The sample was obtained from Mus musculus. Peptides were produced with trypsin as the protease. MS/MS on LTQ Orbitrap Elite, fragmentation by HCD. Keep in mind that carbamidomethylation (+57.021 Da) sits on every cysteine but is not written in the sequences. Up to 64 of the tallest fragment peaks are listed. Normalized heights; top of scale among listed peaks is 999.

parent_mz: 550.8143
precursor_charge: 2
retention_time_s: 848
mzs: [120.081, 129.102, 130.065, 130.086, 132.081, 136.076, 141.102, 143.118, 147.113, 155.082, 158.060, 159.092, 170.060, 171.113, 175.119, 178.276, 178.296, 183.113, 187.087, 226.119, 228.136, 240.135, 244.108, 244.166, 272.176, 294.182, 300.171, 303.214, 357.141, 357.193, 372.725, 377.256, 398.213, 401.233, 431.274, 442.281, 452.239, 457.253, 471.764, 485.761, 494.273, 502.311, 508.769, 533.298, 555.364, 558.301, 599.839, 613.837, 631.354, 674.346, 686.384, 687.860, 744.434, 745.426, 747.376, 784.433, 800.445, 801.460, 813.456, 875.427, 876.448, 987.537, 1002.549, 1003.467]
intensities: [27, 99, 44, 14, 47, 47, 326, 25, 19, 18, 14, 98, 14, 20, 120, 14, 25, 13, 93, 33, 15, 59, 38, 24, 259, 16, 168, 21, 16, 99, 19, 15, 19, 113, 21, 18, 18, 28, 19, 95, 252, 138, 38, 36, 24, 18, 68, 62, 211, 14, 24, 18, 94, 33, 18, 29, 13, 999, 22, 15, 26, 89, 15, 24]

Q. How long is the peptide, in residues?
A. 9 residues in total.

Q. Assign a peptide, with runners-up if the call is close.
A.
1) LWGLEAQKR - very high

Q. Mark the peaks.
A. 175.119 (y1); 303.214 (y2); 431.274 (y3); 502.311 (y4); 631.354 (y5); 744.434 (y6); 372.725 (y6²⁺); 801.460 (y7); 401.233 (y7²⁺); 987.537 (y8); 494.273 (y8²⁺); 300.171 (b2); 357.193 (b3); 784.433 (y7-NH3); 485.761 (y8-NH3²⁺); 272.176 (a2); 143.118 (int. GL-CO); 171.113 (int. GL); 244.108 (int. WG); 159.092 (imm W)